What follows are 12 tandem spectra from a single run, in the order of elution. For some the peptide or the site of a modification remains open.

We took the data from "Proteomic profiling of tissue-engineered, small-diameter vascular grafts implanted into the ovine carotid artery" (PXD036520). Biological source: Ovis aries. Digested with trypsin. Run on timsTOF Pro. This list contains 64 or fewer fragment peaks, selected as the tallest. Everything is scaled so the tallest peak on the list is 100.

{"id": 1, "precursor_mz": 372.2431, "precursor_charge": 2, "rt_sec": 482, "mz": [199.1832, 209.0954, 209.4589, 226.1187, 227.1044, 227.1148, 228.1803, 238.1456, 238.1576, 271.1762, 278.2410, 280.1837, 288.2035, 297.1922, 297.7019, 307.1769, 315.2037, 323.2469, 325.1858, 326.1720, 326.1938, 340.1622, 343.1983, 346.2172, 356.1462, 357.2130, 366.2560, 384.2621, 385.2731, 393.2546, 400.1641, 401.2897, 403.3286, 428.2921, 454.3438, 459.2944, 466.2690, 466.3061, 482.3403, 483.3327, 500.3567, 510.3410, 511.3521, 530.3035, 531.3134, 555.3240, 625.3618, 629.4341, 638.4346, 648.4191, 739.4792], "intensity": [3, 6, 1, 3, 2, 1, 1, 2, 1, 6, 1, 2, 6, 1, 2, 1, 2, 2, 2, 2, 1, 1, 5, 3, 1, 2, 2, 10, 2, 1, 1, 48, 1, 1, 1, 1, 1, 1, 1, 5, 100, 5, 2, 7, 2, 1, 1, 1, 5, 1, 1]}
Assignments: -
Top hit: none found

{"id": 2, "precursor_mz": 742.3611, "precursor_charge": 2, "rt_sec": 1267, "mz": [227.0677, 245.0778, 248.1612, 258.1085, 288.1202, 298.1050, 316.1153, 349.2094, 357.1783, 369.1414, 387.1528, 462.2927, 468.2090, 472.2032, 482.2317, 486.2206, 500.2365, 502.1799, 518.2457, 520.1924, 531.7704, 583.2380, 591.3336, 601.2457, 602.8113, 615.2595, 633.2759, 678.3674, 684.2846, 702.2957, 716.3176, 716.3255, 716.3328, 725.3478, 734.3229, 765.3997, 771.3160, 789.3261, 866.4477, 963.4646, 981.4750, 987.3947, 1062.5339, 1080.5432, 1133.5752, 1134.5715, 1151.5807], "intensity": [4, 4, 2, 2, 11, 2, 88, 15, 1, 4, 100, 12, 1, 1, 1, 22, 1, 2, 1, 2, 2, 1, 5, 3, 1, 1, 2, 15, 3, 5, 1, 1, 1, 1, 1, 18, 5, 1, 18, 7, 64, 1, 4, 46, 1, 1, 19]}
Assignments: -
Top hit: no confident match

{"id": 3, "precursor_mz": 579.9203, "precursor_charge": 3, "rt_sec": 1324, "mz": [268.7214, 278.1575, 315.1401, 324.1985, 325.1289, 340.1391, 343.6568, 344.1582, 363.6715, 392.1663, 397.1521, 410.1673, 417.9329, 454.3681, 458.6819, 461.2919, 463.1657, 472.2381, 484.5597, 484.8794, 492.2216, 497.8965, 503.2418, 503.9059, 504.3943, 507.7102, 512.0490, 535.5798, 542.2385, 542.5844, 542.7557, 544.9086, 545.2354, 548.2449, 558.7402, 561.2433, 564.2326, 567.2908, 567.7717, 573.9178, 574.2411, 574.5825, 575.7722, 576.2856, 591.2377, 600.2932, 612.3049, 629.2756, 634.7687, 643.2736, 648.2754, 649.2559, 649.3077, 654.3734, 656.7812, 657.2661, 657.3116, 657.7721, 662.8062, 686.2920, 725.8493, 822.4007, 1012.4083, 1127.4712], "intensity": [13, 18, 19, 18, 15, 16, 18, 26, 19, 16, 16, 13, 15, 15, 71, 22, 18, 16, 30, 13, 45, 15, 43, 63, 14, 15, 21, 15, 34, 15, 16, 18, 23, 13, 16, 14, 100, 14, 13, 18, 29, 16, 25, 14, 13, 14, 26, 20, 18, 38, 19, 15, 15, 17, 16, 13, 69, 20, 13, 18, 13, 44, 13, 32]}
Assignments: -
Top hit: no confident match

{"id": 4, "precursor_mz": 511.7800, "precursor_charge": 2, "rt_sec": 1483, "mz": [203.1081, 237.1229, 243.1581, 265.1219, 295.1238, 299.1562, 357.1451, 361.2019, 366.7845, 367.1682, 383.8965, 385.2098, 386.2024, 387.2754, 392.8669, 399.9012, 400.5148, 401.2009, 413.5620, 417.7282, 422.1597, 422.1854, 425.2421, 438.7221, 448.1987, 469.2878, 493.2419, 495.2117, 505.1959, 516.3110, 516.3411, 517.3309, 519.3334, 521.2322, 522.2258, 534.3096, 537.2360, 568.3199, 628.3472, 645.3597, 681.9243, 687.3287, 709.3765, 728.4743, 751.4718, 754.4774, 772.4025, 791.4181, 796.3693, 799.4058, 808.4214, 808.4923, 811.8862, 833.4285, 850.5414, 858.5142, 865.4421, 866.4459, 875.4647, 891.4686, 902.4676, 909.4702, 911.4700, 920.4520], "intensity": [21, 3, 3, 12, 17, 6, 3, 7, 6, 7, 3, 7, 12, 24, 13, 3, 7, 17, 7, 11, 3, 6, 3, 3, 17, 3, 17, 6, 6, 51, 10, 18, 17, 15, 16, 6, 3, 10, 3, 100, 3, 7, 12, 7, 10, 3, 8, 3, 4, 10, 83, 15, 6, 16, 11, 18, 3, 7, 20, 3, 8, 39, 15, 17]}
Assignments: y3 387.2754; y4 516.3110; y5 645.3597; y6 808.4214; y7 909.4702; y7-H2O 891.4686; int(YEE) 422.1597
Top hit: LTYEEVLR (confidence 90%)

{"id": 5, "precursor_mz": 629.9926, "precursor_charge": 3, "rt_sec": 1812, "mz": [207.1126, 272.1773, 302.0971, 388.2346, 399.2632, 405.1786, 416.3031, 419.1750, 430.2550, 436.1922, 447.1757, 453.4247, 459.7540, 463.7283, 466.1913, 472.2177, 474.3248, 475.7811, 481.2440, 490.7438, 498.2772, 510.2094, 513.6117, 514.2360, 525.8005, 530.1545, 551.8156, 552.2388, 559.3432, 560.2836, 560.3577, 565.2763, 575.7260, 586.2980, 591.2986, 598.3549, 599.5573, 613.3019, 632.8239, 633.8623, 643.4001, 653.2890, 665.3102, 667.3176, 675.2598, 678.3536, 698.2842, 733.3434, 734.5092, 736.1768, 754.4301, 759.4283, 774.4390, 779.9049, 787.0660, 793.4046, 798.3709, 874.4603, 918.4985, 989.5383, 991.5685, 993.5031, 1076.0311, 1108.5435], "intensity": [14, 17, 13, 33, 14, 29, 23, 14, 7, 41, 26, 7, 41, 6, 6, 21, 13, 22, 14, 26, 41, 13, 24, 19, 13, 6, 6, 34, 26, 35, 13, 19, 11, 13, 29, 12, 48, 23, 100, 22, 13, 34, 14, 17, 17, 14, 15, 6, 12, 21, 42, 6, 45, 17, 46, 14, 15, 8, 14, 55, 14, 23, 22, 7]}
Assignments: y3 416.3031; y5 560.3577; y7 774.4390; y9 918.4985; y9^2 459.7540; y10 989.5383; y11^2 551.8156; a2 207.1126
Top hit: YAPSGFYIASGDVSGKLR (confidence 90%)

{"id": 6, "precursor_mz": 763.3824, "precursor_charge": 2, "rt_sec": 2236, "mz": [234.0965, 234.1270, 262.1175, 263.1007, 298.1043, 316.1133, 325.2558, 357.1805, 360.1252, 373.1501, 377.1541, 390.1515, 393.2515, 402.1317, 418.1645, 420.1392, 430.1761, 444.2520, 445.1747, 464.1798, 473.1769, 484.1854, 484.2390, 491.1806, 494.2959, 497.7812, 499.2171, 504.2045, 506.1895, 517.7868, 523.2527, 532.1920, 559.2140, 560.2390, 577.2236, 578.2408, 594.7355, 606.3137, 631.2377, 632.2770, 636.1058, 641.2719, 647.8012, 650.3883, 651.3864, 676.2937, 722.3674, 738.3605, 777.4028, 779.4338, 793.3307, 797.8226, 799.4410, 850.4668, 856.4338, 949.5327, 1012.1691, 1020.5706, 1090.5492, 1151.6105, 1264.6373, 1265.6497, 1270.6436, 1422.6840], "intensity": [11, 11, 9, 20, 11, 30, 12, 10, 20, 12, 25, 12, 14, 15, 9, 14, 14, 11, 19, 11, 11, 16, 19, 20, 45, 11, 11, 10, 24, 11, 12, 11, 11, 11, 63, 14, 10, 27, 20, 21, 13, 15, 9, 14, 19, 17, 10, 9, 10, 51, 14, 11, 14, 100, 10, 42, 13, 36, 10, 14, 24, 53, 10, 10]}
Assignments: y3 393.2515; y4 494.2959; y6 650.3883; y7 779.4338; y8 850.4668; y9 949.5327; y10 1020.5706; y12 1264.6373; b2 262.1175; b4 506.1895; b5 577.2236; b6 676.2937; b3-NH3 360.1252; b5-H2O 559.2140; a2 234.1270; int(FD) 263.1007; int(DEA-H2O) 298.1043; int(DEA) 316.1133
Top hit: NFDEAVAEGVTFVK (confidence 99%)

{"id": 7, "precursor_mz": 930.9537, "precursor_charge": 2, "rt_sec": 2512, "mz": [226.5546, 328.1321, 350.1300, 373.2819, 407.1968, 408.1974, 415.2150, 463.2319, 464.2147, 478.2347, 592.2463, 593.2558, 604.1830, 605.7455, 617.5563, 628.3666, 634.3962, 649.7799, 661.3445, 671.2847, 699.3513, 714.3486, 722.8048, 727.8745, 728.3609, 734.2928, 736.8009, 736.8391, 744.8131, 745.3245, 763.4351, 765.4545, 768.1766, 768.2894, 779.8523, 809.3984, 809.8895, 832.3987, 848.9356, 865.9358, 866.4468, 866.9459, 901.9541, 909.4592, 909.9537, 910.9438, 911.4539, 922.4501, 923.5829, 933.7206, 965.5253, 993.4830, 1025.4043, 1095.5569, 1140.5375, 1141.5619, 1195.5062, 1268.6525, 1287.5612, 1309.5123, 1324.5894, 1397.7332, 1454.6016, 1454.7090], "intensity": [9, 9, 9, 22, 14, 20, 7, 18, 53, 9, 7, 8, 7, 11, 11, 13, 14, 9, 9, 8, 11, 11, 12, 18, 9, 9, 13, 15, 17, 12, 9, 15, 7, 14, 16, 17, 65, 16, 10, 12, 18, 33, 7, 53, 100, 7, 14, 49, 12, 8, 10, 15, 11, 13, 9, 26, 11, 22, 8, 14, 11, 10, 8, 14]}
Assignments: -
Top hit: no peptide assigned

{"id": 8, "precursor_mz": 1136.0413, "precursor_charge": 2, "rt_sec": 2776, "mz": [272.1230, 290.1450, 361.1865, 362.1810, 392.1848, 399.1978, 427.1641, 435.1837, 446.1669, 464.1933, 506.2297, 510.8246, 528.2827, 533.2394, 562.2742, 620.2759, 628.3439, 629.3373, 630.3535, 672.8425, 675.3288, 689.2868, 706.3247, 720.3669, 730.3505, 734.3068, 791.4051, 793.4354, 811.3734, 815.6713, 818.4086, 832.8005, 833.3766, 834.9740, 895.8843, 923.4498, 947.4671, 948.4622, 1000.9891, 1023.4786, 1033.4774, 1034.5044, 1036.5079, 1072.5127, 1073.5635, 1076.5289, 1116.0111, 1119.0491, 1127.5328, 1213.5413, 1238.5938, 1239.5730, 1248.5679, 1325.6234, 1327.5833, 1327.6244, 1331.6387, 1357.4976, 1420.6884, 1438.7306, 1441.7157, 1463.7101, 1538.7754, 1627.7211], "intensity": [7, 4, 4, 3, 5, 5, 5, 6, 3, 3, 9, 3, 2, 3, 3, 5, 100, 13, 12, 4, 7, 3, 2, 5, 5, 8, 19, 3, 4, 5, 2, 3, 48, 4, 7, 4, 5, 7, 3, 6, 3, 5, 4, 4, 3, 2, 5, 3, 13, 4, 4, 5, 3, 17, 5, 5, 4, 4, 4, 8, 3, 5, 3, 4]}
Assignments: -
Top hit: no peptide assigned

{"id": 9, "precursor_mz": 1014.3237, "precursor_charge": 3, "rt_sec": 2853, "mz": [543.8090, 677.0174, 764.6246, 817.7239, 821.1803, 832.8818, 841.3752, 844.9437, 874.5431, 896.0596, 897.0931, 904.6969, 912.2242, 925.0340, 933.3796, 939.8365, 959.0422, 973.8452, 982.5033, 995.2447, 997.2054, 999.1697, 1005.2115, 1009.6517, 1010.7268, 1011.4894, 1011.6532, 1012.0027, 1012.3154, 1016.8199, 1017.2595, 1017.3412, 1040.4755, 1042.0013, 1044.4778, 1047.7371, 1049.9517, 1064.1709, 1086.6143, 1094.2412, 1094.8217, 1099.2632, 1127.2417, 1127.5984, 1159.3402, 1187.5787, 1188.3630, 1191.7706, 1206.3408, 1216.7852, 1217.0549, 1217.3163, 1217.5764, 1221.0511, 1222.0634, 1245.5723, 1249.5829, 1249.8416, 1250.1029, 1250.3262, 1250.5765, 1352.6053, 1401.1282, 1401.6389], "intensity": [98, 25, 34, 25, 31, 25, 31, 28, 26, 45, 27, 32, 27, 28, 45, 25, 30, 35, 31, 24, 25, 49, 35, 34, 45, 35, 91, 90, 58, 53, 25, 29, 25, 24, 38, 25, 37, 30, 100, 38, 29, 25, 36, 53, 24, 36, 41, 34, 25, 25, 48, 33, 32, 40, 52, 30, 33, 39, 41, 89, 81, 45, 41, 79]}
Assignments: -
Top hit: no reliable match

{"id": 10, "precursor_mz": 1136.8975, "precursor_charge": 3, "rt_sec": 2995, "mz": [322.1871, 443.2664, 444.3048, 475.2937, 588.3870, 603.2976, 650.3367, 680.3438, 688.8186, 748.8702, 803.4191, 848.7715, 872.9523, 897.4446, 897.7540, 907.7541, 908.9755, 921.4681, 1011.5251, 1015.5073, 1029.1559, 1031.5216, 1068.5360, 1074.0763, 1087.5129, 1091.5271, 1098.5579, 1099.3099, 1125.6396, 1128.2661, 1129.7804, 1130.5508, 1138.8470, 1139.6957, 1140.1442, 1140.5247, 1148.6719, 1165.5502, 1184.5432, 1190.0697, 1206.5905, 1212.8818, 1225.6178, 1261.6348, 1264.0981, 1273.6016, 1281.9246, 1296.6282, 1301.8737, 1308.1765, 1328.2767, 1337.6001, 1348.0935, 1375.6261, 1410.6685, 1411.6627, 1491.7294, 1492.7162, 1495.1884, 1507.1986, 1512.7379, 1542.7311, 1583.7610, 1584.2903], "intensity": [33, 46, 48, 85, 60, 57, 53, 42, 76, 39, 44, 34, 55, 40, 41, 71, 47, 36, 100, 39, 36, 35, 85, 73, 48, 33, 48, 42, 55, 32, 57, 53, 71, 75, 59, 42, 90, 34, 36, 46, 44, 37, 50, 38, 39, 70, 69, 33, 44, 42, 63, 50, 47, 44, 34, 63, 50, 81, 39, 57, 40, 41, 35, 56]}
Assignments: y5 603.2976; y12 1273.6016; y25^2 1492.7162; b5 588.3870; b14^2 908.9755; b17^2 1068.5360; b20^2 1225.6178
Top hit: LLVVYPWTQRFFEHFGDLSNADAVMNNPK (confidence 60%)

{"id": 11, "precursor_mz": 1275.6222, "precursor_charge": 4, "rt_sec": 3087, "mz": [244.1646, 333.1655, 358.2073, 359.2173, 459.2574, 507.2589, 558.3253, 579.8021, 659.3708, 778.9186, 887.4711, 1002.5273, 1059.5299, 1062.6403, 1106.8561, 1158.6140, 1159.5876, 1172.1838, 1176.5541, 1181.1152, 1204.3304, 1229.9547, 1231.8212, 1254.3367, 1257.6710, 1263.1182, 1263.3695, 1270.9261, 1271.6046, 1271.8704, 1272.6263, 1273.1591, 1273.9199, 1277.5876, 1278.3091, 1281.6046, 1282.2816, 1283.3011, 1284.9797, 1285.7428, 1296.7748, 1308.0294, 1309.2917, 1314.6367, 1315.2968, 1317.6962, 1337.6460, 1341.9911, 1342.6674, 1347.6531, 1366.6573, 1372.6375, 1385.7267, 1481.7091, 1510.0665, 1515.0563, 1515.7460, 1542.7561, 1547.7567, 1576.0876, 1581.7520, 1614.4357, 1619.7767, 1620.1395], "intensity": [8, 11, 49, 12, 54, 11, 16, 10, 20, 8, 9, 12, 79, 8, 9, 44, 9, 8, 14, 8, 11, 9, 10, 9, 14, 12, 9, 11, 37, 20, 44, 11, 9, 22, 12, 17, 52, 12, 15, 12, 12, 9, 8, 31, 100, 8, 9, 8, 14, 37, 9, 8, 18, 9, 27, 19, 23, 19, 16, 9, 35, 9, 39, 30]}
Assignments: -
Top hit: no peptide assigned

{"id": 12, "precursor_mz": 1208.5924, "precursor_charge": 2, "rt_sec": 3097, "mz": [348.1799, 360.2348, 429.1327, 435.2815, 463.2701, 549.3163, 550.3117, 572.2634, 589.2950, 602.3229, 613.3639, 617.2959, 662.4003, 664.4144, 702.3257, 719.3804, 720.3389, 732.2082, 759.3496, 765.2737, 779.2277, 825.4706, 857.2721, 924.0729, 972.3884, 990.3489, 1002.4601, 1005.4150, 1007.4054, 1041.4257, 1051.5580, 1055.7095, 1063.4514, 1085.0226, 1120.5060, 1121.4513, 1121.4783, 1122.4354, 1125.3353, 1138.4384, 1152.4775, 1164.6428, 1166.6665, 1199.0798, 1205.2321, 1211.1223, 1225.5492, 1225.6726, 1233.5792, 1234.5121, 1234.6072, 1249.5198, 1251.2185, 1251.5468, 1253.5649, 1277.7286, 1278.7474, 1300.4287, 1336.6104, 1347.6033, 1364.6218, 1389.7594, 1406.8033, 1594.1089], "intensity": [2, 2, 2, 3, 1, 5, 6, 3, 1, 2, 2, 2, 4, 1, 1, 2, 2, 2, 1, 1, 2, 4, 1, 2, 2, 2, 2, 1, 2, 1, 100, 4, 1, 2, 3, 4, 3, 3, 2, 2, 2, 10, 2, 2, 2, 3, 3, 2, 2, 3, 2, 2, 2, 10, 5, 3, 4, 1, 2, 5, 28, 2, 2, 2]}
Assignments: -
Top hit: not identified
Part of the spectrum fits: VFIMDNC[Carbamidomethyl]EELIPEYLNFIR/2 at m/z 1208.09, with y4 549.3163; y5 662.4003; b6 720.3389; y8 1051.5580; y9 1164.6428; b10 1251.5468; y10 1277.7286; b11 1364.6218